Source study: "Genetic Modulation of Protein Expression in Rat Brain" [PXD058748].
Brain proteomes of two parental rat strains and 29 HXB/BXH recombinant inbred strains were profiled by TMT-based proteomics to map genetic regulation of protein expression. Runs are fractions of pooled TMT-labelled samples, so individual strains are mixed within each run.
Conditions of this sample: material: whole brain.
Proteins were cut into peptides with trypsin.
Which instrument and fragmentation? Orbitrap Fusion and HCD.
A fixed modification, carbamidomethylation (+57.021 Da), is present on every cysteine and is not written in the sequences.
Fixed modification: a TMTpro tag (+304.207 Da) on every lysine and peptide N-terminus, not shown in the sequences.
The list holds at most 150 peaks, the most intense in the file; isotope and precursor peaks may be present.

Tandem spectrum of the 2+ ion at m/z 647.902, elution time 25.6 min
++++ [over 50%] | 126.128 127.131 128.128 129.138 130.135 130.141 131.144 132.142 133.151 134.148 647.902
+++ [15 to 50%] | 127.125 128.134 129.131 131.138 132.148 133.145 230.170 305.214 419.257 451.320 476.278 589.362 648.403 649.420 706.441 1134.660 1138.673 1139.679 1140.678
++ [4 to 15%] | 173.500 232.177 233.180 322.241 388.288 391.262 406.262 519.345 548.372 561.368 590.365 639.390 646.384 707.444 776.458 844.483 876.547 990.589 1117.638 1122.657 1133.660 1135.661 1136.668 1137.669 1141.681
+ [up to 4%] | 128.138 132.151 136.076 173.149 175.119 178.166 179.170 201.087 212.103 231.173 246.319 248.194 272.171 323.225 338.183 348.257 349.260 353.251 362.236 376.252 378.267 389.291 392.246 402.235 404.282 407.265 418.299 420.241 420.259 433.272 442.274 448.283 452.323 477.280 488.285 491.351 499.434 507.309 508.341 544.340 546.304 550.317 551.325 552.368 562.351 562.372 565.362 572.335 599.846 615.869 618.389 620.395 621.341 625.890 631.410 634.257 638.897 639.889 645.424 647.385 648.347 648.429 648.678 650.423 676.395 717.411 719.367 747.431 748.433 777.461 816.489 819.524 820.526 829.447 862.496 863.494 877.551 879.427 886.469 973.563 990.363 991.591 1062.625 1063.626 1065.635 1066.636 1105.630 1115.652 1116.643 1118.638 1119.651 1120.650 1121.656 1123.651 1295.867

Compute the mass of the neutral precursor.
Take the m/z, subtract 1.00728, multiply what remains by 2, and you get 1293.789 Da.

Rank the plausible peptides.
NGLGPTK (0.90)

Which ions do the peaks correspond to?
127.13 reporter, 134.15 reporter, 128.13 reporter, 132.14 reporter, 131.14 reporter, 130.14 reporter, 647.90 p(2+), 129.14 reporter, 133.15 reporter, 130.14 reporter, 126.13 reporter, 128.13 reporter, 132.15 reporter, 129.13 reporter, 127.13 reporter, 133.15 reporter, 706.44 y4, 648.40 p(2+) isotope, 131.14 reporter, 451.32 y1, 589.36 b3, 419.26 b1, 305.21 whole tag, 476.28 b2, 561.37 a3, 876.55 y6, 707.44 y4 isotope, 639.39 p-NH3(2+), 844.48 b6, 391.26 a1, 590.37 b3 isotope, 819.52 y5, 816.49 a6, 638.90 p-H2O(2+), 477.28 b2 isotope, 552.37 y2, 877.55 y6 isotope, 452.32 y1 isotope, 639.89 p-NH3(2+) isotope, 572.34 b3-NH3, 820.53 y5 isotope, 420.26 b1 isotope, 128.14 reporter, 631.41 y3-H2O, 562.37 a3 isotope, 132.15 reporter, 448.28 a2

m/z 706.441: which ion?
The signal at m/z 706.441 corresponds to y4, namely the last 4 residues (GPTK), charge 1+.

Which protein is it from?
Fibronectin (Fn1, P04937), residues 1670 to 1676.

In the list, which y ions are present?
y1, y2, y4, y5 and y6.

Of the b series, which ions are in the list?
b1, b2, b3 and b6.